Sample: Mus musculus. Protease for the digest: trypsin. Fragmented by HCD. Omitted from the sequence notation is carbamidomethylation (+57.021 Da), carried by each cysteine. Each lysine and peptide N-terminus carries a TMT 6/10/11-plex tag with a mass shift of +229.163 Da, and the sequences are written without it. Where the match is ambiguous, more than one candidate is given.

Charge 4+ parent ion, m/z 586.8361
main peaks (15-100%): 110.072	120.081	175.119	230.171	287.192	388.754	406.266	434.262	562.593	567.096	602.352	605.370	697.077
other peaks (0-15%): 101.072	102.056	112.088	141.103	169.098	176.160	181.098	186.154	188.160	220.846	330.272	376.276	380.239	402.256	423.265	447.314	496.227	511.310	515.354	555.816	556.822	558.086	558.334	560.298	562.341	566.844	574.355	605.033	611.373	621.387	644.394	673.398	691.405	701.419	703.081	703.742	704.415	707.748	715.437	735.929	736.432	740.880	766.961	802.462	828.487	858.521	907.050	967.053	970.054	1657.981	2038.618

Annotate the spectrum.
175.119 → y1
388.754 → y4^2
287.192 → b1
434.262 → b2
602.352 → b4
715.437 → b5
802.462 → b6
644.394 → b8^2
701.419 → b9^2
515.354 → y2-NH3
380.239 → y4-NH3^2
423.265 → y5-H3PO4^2
858.521 → y11-H3PO4^2
907.050 → y12-H3PO4^2
735.929 → b10-H3PO4^2
406.266 → a2
574.355 → a4
562.341 → precursor-H3PO4^4
101.072 → imm(Q)
112.088 → imm(R-NH3)
120.081 → imm(F)
230.171 → tag ion

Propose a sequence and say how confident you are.
GFPALSQKNS(ph)PFKR (confident, 99%)